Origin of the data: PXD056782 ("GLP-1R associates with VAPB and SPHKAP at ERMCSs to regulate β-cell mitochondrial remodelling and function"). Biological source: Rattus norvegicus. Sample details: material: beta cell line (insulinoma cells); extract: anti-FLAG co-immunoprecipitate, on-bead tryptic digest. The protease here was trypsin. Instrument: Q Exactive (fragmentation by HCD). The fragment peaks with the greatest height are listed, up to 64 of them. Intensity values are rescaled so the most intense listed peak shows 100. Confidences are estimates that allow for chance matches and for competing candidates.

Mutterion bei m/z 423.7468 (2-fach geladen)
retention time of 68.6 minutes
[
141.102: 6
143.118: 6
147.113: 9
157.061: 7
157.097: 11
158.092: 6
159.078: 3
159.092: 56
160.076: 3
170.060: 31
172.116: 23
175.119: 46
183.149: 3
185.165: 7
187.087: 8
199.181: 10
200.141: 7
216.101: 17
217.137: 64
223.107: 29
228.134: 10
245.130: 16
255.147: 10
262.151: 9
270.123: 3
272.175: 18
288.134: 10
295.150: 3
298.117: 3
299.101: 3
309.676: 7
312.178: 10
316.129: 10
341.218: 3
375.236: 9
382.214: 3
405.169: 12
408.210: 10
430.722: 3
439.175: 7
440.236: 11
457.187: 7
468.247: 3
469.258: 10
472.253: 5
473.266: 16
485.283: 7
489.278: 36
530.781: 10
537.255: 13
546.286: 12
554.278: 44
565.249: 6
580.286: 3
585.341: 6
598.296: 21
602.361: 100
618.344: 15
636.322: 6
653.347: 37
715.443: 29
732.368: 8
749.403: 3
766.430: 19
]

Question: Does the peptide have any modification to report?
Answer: No reportable modification.

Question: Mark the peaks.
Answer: y1-NH3+ at 158.092 | y1+ at 175.119 | a2+ at 217.137 | b2+ at 245.130 | y2+ at 262.151 | LLN internal at 341.218 | y3+ at 375.236 | b4+ at 472.253 | y4+ at 489.278 | b5+ at 585.341 | y5+ at 602.361 | y6+ at 715.443

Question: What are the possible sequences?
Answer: MLLNLSR
Match confidence: 99%

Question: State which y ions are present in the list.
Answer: y1, y2, y3, y4, y5 and y6.

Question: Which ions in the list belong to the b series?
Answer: b2, b4 and b5.